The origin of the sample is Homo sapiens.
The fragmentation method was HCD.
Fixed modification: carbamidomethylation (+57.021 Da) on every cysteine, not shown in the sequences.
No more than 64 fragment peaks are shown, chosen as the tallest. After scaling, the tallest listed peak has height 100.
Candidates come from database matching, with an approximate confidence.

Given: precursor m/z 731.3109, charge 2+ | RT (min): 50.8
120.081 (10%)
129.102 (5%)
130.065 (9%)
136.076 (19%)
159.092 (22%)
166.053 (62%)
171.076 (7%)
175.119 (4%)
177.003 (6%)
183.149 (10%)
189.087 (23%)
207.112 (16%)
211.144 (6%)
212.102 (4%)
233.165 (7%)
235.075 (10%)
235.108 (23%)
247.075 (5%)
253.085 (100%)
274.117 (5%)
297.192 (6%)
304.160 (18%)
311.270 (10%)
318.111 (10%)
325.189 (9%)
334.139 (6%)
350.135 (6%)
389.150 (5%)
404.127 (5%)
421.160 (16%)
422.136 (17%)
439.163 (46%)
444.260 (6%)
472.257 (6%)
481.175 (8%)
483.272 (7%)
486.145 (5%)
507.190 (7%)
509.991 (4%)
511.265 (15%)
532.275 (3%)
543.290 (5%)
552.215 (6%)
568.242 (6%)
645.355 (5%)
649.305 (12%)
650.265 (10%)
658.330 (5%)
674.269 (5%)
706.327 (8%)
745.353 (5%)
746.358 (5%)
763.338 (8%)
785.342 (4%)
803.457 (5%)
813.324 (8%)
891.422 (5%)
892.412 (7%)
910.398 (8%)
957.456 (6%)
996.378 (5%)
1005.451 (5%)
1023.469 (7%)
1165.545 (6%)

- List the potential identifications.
  YAMDAFGGPIWSM[Oxidation]
Assignment confidence: confident
Lower-ranked matches: -

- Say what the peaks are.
  immonium F 120.081 | immonium Y 136.076 | immonium W 159.092 | y1 166.053 | internal PI-CO 183.149 | y2-CH4SO 189.087 | a2 207.112 | internal PI 211.144 | internal GGP 212.102 | y2-H2O 235.075 | b2 235.108 | internal MD 247.075 | y2 253.085 | internal WS 274.117 | internal AMD 318.111 | internal GGPI 325.189 | internal DAF 334.139 | internal AMDA 389.150 | y3-H2O 421.160 | y3 439.163 | b4 481.175 | b5 552.215 | y5 649.305 | y6 706.327 | y7 763.338 | b8 813.324 | y8-H2O 892.412 | y8 910.398 | b10-H2O 1005.451 | b10 1023.469

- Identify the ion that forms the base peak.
  m/z 253.085, ion y2, the last 2 residues (SM), charge 1+.

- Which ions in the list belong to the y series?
  y1, y2, y3, y5, y6, y7 and y8.

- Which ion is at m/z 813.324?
  It is b8 at m/z 813.324: the first 8 residues (YAMDAFGG), charge 1+.